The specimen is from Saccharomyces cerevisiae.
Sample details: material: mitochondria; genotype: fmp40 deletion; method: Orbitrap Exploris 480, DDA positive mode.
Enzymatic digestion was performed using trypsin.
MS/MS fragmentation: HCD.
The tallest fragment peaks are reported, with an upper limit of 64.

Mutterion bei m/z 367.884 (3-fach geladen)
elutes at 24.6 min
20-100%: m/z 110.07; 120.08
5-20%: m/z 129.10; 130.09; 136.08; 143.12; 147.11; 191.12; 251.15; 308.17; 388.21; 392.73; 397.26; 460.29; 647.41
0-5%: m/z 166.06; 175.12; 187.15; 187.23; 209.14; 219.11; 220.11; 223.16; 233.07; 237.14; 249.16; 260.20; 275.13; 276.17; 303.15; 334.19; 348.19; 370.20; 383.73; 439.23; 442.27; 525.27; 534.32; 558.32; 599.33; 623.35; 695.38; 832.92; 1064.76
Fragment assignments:
147.11  y1
260.20  y2
397.26  y3
534.32  y4
647.41  y5
392.73  y6^2+
442.27  y7^2+
219.11  b2
129.10  y1-18
130.09  y1-17
191.12  a2
209.14  internal VH-28
223.16  internal HL-28
237.14  internal VH
251.15  internal HL
275.13  internal HH
308.17  internal AVH
388.21  internal HLH
525.27  internal HLHH
110.07  Imm-H
120.08  Imm-F
Shortlist:
1. FAVHLHHLK 0.99
PTMs: none
Molecular formula: C53H80N16O10
Calculated mass: 1100.6243 Da
Backbone bonds with an ion: 7 of 8
Protein match: Mitochondrial inner membrane m-AAA protease component YTA12 (YTA12, P40341)
Position in protein: 528-536
Neutral mass: 1100.630 Da
Order not shown by the fragments: F1-A2